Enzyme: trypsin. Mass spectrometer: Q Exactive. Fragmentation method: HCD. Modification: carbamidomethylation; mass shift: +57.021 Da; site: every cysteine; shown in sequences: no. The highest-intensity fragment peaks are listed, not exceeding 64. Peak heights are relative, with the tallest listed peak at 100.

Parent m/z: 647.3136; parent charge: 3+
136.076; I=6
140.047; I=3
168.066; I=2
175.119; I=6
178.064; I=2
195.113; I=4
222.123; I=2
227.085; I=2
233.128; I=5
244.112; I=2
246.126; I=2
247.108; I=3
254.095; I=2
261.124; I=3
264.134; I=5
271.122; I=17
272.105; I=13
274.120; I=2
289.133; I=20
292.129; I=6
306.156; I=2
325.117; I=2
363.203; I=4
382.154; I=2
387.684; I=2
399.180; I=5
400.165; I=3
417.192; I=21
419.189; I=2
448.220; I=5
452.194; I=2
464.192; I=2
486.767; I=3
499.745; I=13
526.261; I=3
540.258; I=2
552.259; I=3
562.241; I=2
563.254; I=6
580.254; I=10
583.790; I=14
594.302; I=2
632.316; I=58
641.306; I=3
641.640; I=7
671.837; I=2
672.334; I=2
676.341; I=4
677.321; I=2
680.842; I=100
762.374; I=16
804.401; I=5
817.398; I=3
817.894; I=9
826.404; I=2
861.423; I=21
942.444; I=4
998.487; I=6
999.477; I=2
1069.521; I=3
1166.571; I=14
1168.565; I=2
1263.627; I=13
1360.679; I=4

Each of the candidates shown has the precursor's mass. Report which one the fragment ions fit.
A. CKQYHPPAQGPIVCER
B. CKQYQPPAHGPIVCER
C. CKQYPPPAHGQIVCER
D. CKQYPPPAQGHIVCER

Option C.

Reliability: 0.99
Fragment annotation: {"y1+": 175.12, "y3+": 464.19, "y4+": 563.25, "y5+": 676.34, "y6+": 804.40, "y7+": 861.42, "y8+": 998.49, "y8++": 499.75, "y9+": 1069.52, "y10+": 1166.57, "y10++": 583.79, "y11+": 1263.63, "y11++": 632.32, "y12+": 1360.68, "y12++": 680.84, "y13++": 762.37, "y14++": 826.40, "b2+": 289.13, "b3+": 417.19, "b4+": 580.25, "b6++": 387.68, "b8+": 942.44, "b9++": 540.26, "y9-H2O++": 526.26, "y12-H2O++": 671.84, "y12-NH3++": 672.33, "y14-H2O++": 817.40, "y14-NH3++": 817.89, "b2-H2O+": 271.12, "b2-NH3+": 272.11, "b3-H2O+": 399.18, "b3-NH3+": 400.17, "b4-H2O+": 562.24, "a4+": 552.26, "precursor-H2O+++": 641.31, "precursor-NH3+++": 641.64, "internal PP": 195.11, "internal YP-CO": 233.13, "internal YP": 261.12, "internal QY-CO": 264.13, "internal QY": 292.13, "internal PAH": 306.16, "internal PPPA": 363.20, "Y immonium": 136.08}